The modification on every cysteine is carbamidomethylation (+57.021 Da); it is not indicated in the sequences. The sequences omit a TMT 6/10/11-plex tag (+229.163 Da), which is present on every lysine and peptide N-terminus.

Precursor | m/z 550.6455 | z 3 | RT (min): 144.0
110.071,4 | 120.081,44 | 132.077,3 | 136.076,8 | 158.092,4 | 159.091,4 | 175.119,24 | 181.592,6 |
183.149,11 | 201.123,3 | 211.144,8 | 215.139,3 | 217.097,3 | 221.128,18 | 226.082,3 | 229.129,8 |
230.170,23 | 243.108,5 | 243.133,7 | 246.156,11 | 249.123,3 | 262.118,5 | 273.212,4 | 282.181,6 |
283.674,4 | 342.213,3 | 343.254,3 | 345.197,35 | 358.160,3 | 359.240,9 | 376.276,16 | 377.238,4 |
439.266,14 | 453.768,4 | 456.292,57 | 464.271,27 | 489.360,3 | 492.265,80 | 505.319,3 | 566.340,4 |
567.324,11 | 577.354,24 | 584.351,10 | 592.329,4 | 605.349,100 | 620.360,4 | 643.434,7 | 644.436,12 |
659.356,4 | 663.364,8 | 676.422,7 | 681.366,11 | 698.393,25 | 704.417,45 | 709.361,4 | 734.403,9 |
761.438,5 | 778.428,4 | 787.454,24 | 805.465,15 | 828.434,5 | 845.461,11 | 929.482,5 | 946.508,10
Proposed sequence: DFLVTFNQPLAR - secure
Mods: only the fixed ones
Chemical formula: C74[13C]4H121N18[15N]O20
Explained intensity: 82%
Cleavages seen: 11 of 11
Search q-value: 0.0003
Marked peaks: y1 (175.12), y2 (246.16), y3 (359.24), y4 (456.29), y5 (584.35), y6 (698.39), y7 (845.46), y8 (946.51), b1 (345.20), b2 (492.27), b3 (605.35), b4 (704.42), b5 (805.47), y1-NH3 (158.09), y2-NH3 (229.13), y3-NH3 (342.21), y4-NH3 (439.27), y5-NH3 (567.32), y6-NH3 (681.37), y7-NH3 (828.43), y8-NH3 (929.48), b5-H2O (787.45), a2 (464.27), a3 (577.35), a4 (676.42), internal PL-CO (183.15), internal VT (201.12), internal PL (211.14), internal TF-CO (221.13), internal NQ (243.11), internal TF (249.12), internal FN (262.12), internal PLA (282.18), Imm-F (120.08), cleaved tag (230.17)

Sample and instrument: Derived from Sus scrofa domesticus. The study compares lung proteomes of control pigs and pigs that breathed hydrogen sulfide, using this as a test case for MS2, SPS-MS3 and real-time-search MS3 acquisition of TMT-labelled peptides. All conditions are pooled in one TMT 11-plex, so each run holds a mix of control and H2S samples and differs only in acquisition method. Sample conditions: material: lung tissue; tmt mix: control and hydrogen sulfide inhalation lung samples; fraction: fraction 4. The protein sample was treated with trypsin for digestion. The fragmentation method was HCD, and the measurements were made on Orbitrap Fusion Lumos.